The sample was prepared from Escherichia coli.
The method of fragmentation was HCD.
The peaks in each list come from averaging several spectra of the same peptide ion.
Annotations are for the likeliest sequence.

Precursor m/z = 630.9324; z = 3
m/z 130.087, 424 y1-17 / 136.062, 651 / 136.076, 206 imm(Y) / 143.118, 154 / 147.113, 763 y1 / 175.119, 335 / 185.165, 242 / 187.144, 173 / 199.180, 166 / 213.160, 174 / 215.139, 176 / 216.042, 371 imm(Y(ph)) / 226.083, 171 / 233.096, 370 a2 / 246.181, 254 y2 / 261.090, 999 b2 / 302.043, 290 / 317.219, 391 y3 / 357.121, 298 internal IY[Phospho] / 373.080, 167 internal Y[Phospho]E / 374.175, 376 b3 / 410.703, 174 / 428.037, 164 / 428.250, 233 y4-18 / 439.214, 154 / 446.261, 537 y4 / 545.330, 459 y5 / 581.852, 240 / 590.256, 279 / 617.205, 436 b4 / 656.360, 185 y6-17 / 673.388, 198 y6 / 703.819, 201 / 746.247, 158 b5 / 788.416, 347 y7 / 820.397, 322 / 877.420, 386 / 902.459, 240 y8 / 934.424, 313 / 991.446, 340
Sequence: MEIY[Phospho]ENENDQVEAVK
Certainty: confident
PTMs: phosphorylation on Y4
Molecular formula: C76H120N19O33PS
Theoretical neutral mass: 1889.7754 Da
Intensity explained: 59%
Bonds covered: 12 of 14
Species: Escherichia coli
Residues whose order the peaks leave open: M1-E2, N6-E7